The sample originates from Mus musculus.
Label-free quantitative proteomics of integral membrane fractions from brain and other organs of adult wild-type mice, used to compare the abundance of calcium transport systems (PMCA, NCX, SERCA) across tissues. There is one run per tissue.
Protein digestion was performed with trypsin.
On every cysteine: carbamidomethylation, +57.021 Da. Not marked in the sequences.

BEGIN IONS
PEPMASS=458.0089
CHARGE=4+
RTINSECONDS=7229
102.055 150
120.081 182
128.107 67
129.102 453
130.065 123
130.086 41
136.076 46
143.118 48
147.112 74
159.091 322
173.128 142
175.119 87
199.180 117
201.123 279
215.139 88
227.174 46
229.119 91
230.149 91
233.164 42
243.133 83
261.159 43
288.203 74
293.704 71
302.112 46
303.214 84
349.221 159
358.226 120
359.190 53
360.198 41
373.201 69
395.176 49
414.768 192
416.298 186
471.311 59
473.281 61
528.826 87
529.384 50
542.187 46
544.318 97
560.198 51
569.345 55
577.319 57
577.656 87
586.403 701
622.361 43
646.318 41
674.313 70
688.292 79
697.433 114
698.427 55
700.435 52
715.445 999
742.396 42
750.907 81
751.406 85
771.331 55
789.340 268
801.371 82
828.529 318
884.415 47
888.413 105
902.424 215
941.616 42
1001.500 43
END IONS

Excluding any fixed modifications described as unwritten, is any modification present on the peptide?
No modification to report.

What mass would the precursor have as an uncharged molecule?
Subtract 1.00728 from the m/z and multiply the result by 4: 1828.006 Da.

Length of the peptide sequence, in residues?
A total of 15 residues.

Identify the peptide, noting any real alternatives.
- VTKEEWDIIEGLIRK, very high

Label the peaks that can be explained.
  102.055 immonium E
  129.102 y1-H2O
  130.086 y1-NH3
  147.112 y1
  159.091 immonium W
  173.128 a2
  199.180 internal II-CO
  201.123 b2
  215.139 internal IE-CO
  227.174 internal II
  229.119 internal DI
  230.149 internal TK
  243.133 internal IE
  293.704 y5(2+)
  302.112 internal WD
  303.214 y2
  349.221 y6-H2O(2+)
  358.226 y6(2+)
  359.190 internal TKE
  414.768 y7(2+)
  416.298 y3
  471.311 y8(2+)
  528.826 y9(2+)
  529.384 y4
  560.198 internal EEWD
  577.319 y14(3+)
  577.656 y14(3+) M+1
  586.403 y5
  697.433 y6-H2O
  698.427 y6-NH3
  715.445 y6
  742.396 y12-NH3(2+)
  750.907 y12(2+)
  751.406 y12(2+) M+1
  828.529 y7
  888.413 b7
  941.616 y8
  1001.500 b8

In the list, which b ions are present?
b2, b7 and b8.